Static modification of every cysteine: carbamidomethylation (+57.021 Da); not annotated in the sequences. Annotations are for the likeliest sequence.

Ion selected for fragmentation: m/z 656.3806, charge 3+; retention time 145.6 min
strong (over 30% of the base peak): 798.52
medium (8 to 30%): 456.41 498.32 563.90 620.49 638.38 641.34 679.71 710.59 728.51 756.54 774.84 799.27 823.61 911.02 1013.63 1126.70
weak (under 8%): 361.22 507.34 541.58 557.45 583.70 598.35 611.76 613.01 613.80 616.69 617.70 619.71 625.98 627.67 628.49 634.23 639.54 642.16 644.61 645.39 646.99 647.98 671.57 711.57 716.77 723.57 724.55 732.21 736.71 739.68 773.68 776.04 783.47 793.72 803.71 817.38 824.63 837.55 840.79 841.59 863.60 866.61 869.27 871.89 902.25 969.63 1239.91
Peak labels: y4+ at 456.41 | y5+ +T at 557.45 | y6+ +N at 671.57 | y7+ +G at 728.51 | y8+ +I at 841.59 | b7+ at 783.47 | b9+ +TE at 1013.63 | b9++ at 507.34 | b10+ +L at 1126.70 | b10++ at 563.90 | b11+ +I at 1239.91 | b11++ at 620.49 | b14++ +GNT at 756.54 | b17++ +PIV at 911.02 | y7-H2O+ at 710.59 | y8-H2O+ at 823.61 | b8-H2O+ at 866.61 | b9-H2O++ at 498.32
Match: (carb)-VRVANSITELIGNTPIVK
Confidence: fair
Alternative assignments: none close

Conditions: The biological material was derived from Bacillus subtilis subsp. subtilis str. 168. The sample: strain: 168 trp+; material: cells; extract: Lys-C digest; method: LTQ Orbitrap Elite, CID. Peptides were fragmented with CID. MS2 resolution: low (0.5 m/z tolerance).